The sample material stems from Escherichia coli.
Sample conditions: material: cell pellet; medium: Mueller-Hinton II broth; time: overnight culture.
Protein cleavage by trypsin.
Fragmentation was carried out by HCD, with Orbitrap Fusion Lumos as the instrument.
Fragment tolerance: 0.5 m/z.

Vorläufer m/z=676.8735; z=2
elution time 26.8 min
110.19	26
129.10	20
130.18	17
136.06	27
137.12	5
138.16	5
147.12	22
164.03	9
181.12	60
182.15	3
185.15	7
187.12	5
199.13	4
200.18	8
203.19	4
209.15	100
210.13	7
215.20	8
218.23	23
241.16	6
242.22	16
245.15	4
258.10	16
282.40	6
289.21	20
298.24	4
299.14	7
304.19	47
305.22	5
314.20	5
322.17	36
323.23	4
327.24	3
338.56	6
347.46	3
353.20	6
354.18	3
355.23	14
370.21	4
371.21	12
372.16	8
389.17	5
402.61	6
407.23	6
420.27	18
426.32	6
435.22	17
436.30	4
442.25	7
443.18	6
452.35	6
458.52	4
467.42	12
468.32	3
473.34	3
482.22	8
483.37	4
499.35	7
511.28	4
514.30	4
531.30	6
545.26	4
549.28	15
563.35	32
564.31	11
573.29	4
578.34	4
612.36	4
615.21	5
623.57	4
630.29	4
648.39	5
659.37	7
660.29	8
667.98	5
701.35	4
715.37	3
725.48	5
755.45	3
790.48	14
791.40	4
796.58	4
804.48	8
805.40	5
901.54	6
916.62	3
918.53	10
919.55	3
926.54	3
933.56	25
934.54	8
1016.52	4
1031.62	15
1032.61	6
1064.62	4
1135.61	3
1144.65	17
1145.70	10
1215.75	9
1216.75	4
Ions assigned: 147.12 y1 | 218.23 y2 | 289.21 y3 | 420.27 y4 | 549.28 y5 | 790.48 y7 | 918.53 y8 | 1031.62 y9 | 1144.65 y10 | 1215.75 y11 | 209.15 b2 | 322.17 b3 | 435.22 b4 | 563.35 b5 | 804.48 b7 | 933.56 b8 | 467.42 b8(2+) | 1064.62 b9 | 1135.61 b10 | 129.10 y1-H2O | 200.18 y2-H2O | 531.30 y5-H2O | 660.29 y6-NH3 | 901.54 y8-NH3 | 304.19 b3-H2O | 545.26 b5-H2O | 181.12 a2 | 407.23 a4 | 436.30 b4+i | 564.31 b5+i | 791.40 y7+i | 805.40 b7+i | 919.55 y8+i | 934.54 b8+i | 1032.61 y9+i | 1145.70 y10+i | 1216.75 y11+i
Ranked matches:
  HALLQIQEMAAK (prob. 99%)
Chemical formula: C59H101N17O17S
Calculated mass: 1351.7282 Da
Error: +3.1 ppm
Matched intensity: 61%
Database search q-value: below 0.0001
Source protein: PFL-like enzyme TdcE (tdcE, P42632)
Measured neutral mass: 1351.732 Da
Order taken from the database: I6-Q7